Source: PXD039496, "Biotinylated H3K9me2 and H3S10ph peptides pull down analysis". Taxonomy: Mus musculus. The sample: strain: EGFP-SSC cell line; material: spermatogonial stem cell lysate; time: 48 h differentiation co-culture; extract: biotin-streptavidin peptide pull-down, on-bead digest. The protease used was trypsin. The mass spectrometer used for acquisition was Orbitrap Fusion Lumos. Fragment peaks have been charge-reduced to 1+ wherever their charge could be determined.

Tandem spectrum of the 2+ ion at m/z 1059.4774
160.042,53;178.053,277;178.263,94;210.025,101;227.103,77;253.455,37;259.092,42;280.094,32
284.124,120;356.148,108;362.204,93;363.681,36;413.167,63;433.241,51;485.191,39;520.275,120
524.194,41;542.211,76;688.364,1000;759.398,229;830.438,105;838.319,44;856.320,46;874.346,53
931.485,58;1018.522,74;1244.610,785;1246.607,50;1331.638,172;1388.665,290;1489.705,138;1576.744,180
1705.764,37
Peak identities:
362.20,y3 +SQK
433.24,y4 +A
520.28,y5 +S
688.36,y7 +PA
759.40,y8 +A
830.44,y9 +A
931.49,y10 +T
1018.52,y11 +S
1244.61,y13 +PE
1331.64,y14 +S
1388.67,y15 +G
1489.71,y16 +T
1576.74,y17 +S
284.12,b3 +GPE
413.17,b4 +E
542.21,b5 +E
874.35,b9
524.19,b5-H2O
227.10,PE internal
259.09,EE internal
356.15,PEE internal
485.19,PEEE internal
Best candidate: GPEEESTGSPESTAAPASASQK
Certainty: very high
PTMs: none | Formula: C85H136N24O39 | Calculated monoisotopic mass: 2116.9397 Da | Share of listed intensity explained: 83% | Backbone bonds with an ion: 15 of 21 | Protein: Kinesin-like protein KIF22 (Kif22, Q3V300) | Taxon: Mus musculus | Precursor neutral mass: 2116.940 Da | Residues whose order the peaks leave open: G1-E3, P10-E11, P16-A17, S20-K22